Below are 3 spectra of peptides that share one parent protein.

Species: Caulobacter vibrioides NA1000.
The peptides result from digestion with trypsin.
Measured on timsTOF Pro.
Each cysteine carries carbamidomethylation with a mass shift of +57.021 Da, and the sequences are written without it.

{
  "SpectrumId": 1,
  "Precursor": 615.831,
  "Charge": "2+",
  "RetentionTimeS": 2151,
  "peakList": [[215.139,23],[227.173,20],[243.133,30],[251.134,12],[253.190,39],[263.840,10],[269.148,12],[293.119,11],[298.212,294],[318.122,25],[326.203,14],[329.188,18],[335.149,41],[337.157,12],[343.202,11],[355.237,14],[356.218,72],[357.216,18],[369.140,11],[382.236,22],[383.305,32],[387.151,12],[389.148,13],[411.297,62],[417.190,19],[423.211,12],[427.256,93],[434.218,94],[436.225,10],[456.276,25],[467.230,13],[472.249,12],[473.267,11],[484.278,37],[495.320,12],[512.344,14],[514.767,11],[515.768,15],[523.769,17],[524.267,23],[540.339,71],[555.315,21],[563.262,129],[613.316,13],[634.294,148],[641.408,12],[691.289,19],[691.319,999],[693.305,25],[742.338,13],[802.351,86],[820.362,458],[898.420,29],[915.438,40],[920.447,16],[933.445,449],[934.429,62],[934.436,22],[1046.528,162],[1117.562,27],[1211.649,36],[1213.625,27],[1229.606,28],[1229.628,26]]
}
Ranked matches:
#1 LALLEGAEVCR (0.99)
Peak labels:
mz,ion
215.139,internal LE-28
243.133,internal LE
298.212,b3
318.122,y2-17
335.149,y2
337.157,y6-18^2
356.218,internal LLE
387.151,internal EGAE
389.148,internal EVC
411.297,b4
417.190,y3-17
427.256,internal ALLE
434.218,y3
467.230,y8^2
512.344,a5
514.767,y9-18^2
523.769,y9^2
540.339,b5
563.262,y4
634.294,y5
691.319,y6
802.351,y7-18
820.362,y7
915.438,y8-18
933.445,y8
1046.528,y9
1117.562,y10

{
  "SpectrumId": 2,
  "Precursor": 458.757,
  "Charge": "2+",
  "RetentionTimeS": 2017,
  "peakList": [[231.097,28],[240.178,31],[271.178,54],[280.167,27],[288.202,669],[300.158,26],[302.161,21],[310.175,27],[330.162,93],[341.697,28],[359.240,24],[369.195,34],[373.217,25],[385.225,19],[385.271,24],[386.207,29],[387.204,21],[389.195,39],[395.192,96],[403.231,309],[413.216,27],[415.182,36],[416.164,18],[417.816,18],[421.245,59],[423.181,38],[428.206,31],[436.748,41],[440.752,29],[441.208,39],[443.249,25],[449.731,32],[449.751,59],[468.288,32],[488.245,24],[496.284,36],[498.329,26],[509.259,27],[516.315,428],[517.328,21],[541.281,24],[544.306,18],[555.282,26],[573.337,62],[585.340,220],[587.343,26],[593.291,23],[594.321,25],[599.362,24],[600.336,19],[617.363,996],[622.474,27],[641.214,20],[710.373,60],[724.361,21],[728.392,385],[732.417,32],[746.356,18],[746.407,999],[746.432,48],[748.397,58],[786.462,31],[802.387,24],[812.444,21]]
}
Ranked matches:
#1 GLETLDLR (0.99)
Peak labels:
mz,ion
231.097,internal ET
271.178,y2-17
288.202,y2
300.158,b3
385.225,y3-18
386.207,y3-17
403.231,y3
421.245,y7-18^2
443.249,internal TLDL
449.751,p-18^2
516.315,y4
600.336,y5-17
617.363,y5
728.392,y6-18
746.407,y6

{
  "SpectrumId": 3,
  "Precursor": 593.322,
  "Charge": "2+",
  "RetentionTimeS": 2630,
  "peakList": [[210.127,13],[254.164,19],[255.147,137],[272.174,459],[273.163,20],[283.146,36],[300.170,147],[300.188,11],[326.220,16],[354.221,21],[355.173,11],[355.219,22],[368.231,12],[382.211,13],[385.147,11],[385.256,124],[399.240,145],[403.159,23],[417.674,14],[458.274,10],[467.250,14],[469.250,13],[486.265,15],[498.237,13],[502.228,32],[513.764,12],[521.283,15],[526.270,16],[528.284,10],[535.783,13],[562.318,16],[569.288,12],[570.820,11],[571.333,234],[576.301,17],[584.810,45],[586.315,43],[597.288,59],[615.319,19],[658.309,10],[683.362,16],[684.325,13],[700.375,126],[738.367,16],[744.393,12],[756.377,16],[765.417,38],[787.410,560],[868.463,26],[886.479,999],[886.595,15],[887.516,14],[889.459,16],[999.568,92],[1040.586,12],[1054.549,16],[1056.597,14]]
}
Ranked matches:
#1 WIVSEWLPR (0.99)
Peak labels:
mz,ion
254.164,y2-18
255.147,y2-17
272.174,y2
300.170,b2
368.231,y3-17
385.256,y3
399.240,b3
403.159,internal SEW
458.274,a4
486.265,b4
502.228,internal VSEW
526.270,internal EWLP
571.333,y4
584.810,p-17^2
615.319,b5
683.362,y5-17
700.375,y5
787.410,y6
868.463,y7-18
886.479,y7
999.568,y8

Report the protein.
O-succinylhomoserine sulfhydrylase (metZ, A0A0H3C9I9).

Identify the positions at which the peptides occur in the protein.
LALLEGAEVCR (73-83), WIVSEWLPR (118-126), GLETLDLR (256-263).

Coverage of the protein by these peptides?
The peptides include 28 of the 394 residues of the protein (7%).